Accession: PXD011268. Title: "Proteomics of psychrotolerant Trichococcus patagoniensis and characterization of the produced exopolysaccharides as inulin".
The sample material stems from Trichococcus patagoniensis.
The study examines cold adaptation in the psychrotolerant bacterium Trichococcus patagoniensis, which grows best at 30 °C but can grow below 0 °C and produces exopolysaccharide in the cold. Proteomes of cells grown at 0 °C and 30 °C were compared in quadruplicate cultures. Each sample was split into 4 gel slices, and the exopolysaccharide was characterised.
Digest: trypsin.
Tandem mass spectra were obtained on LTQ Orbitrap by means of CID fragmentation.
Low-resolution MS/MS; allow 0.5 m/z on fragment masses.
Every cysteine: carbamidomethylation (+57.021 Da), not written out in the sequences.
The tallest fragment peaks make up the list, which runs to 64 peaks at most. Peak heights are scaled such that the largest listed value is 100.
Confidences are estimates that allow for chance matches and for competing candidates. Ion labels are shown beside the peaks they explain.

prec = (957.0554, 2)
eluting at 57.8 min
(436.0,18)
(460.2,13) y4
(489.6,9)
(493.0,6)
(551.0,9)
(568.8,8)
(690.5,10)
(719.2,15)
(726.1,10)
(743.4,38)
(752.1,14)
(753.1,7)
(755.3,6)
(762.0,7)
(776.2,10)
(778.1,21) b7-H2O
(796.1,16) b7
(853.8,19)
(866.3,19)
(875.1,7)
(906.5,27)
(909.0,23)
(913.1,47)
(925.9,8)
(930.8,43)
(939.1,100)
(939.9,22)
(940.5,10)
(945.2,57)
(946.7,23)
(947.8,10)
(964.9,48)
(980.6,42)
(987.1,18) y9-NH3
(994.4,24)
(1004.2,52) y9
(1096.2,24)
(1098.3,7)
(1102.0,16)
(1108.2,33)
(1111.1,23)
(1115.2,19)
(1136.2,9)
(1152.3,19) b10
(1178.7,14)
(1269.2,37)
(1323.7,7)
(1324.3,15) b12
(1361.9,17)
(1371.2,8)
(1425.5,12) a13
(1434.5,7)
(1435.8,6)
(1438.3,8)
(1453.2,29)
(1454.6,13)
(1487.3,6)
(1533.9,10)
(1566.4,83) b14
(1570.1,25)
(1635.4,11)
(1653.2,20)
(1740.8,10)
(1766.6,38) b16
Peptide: VILLEEVLNEATELSLK - strong
Modified residues: none
Formula: C86H149N19O29
Precursor mass error: +10.1 ppm
Matched intensity: 21%
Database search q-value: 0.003
Protein: Arginine--tRNA ligase (argS, A0A2T5IM40)
Location: 379-395
Species: Trichococcus patagoniensis
Measured neutral mass: 1912.096 Da
Residues the ladder does not order: V1-V7, N9-E10, A11-T12, S15-L16